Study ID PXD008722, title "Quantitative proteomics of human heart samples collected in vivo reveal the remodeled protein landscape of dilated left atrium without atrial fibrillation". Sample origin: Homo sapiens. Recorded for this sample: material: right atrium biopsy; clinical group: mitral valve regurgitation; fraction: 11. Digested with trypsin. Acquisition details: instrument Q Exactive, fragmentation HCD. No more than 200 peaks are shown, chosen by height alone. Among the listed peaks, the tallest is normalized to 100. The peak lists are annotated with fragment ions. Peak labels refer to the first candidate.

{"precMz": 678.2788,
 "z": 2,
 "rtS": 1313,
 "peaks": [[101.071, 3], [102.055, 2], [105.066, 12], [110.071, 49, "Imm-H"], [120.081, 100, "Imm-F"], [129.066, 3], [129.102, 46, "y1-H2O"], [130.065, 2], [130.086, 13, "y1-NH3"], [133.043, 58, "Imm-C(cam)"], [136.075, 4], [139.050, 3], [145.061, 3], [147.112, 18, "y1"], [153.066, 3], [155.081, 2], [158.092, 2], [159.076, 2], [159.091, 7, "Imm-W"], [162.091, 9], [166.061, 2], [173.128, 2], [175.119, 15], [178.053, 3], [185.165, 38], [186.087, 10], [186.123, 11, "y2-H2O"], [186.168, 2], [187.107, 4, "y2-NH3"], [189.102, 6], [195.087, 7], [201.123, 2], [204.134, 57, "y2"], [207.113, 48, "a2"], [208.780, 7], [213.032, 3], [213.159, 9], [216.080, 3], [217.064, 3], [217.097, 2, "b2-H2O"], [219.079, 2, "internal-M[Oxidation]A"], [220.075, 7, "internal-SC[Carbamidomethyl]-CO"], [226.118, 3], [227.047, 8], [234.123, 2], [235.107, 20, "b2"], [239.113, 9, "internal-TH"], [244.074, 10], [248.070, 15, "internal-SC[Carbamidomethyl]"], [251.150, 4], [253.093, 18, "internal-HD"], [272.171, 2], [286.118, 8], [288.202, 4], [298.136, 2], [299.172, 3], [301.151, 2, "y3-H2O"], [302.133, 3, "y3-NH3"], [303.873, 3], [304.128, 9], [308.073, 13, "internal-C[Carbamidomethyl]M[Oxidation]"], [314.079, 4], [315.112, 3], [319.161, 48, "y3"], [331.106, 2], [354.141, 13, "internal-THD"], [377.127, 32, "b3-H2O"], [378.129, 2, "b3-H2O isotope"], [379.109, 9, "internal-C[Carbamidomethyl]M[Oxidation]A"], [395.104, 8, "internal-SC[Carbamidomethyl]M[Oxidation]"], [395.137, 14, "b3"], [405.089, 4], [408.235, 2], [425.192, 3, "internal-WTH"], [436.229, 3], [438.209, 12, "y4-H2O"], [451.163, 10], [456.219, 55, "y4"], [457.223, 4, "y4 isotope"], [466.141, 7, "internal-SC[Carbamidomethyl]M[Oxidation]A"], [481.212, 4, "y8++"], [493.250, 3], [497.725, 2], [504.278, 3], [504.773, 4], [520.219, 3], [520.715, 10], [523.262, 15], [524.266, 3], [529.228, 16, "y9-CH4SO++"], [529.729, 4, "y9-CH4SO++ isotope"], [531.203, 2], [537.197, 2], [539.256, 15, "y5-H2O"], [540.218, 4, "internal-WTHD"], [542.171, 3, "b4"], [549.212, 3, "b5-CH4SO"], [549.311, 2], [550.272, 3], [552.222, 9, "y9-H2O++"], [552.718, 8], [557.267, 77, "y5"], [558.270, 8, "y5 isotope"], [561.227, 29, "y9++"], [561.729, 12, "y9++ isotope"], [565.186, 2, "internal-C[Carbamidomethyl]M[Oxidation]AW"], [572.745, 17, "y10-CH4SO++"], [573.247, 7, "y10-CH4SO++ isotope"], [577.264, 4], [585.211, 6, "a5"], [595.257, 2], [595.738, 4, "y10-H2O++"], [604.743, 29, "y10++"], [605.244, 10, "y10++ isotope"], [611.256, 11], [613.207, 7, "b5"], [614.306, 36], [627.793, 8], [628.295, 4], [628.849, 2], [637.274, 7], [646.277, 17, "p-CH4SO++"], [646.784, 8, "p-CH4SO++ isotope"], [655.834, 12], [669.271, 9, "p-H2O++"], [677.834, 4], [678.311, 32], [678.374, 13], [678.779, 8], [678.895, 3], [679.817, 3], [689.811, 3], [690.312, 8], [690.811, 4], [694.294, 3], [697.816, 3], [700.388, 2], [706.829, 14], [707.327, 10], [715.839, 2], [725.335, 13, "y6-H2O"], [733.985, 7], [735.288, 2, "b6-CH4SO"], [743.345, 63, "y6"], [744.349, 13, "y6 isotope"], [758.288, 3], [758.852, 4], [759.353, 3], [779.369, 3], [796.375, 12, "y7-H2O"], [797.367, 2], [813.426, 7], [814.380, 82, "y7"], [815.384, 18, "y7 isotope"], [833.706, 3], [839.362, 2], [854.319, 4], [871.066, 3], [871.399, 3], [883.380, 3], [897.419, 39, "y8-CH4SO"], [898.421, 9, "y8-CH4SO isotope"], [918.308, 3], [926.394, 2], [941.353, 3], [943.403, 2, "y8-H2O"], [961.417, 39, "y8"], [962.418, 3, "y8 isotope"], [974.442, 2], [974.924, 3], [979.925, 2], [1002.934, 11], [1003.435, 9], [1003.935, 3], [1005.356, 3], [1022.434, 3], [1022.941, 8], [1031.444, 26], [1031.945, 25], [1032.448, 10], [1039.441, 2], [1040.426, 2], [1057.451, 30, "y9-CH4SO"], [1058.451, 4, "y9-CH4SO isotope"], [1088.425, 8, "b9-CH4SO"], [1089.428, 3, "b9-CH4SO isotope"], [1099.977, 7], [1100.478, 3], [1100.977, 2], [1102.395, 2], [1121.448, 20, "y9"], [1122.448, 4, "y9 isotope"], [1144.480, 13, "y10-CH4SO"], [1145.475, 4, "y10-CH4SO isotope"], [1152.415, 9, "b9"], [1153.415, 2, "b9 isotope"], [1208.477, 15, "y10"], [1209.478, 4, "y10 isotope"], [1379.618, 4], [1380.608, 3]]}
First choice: FSC[Carbamidomethyl]M[Oxidation]AWTHDGK - 99%
PTMs: carbamidomethylation on C3 and oxidation on M4 | Calculated mass: 1354.5434 Da | Precursor mass error: -0.3 ppm | Protein match: Prolyl endopeptidase (PREP, P48147) | Measured neutral mass: 1354.543 Da | Order not fixed by the main ion series: none